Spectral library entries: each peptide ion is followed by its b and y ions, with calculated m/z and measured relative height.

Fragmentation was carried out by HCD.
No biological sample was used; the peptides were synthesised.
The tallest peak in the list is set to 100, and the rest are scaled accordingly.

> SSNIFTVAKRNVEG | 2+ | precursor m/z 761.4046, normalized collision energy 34
175.07 5 b2
289.11 53 b3
402.20 25 b4
487.27 9 y9 2+
560.81 17 y10 2+
574.29 17 y5
674.37 4 y12 2+
702.39 13 y6
773.43 42 y7
872.49 32 y8
973.54 69 y9
1120.61 100 y10
1233.69 11 y11

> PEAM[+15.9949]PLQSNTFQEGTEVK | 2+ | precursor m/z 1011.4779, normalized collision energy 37
147.11 15 y1
227.10 52 b2
246.18 18 y2
298.14 100 b3
375.22 5 y3
445.18 43 b4
476.27 5 y4
533.29 18 y5
542.23 3 b5
655.31 6 b6
662.34 15 y6
783.37 5 b7
790.39 9 y7
937.46 9 y8
1038.51 5 y9
1152.55 6 y10
1239.59 12 y11
1367.64 7 y12
1480.73 3 y13
1577.78 7 y14

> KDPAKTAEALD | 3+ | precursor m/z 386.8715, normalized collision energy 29
134.04 100 y1
244.13 28 b2
247.13 6 y2
321.18 2 b6 2+
341.18 2 b3
356.70 3 b7 2+
412.22 19 b4
421.22 10 b8 2+
456.74 21 b9 2+
513.28 3 b10 2+
540.31 7 b5
641.36 7 b6
712.40 5 b7
841.44 3 b8
912.48 8 b9

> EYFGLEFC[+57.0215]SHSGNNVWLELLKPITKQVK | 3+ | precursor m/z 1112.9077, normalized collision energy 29
147.11 10 y1
246.18 23 y2
293.11 36 b2
374.24 16 y3
440.18 12 b3
497.20 17 b4
603.38 11 y5
610.29 11 b5
739.33 12 b6
813.52 100 y7
871.37 19 b15 2+
941.61 51 y8
1054.70 20 y9
1167.78 13 y10
1296.82 14 y11

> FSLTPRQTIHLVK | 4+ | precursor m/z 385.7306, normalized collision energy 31
147.11 46 y1
235.11 4 b2
246.18 32 y2
248.67 6 y4 2+
332.21 3 y8 3+
359.27 19 y3
364.56 13 y9 3+
398.24 4 y10 3+
465.27 13 b12 3+
496.32 15 y4
546.34 87 y9 2+
596.86 100 y10 2+
653.40 11 y11 2+
697.40 18 b12 2+

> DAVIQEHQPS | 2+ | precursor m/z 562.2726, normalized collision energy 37
106.05 4 y1
187.07 100 b2
203.10 25 y2
286.14 52 b3
331.16 5 y3
363.16 1 y6 2+
399.22 3 b4
419.71 2 y7 2+
468.22 11 y4
509.75 1 b9 2+
527.28 1 b5
597.26 4 y5
656.33 1 b6
725.32 7 y6
793.38 1 b7
838.41 9 y7
921.44 1 b8
937.47 1 y8

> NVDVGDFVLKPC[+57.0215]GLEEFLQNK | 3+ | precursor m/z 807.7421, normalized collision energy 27
147.11 2 y1
214.12 48 b2
261.16 8 y2
329.15 48 b3
389.21 4 y3
428.21 12 b4
485.24 3 b5
502.30 5 y4
600.26 2 b6
649.37 6 y5
667.82 10 y11 2+
731.87 12 y12 2+
778.41 3 y6
788.41 13 y13 2+
837.95 12 y14 2+
846.40 3 b8
907.45 2 y7
911.48 18 y15 2+
959.48 3 b9
969.00 10 y16 2+
997.51 73 y17 2+
1047.04 28 y18 2+
1077.56 3 y9
1104.55 100 y19 2+
1334.64 30 y11
1462.74 6 y12

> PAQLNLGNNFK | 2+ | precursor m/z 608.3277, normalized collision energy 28
147.11 62 y1
169.10 66 b2
294.18 16 y2
297.16 100 b3
410.24 17 b4
524.28 31 b5
579.29 62 y5
692.37 35 y6
806.42 88 y7
919.50 66 y8
1047.56 49 y9
1118.60 18 y10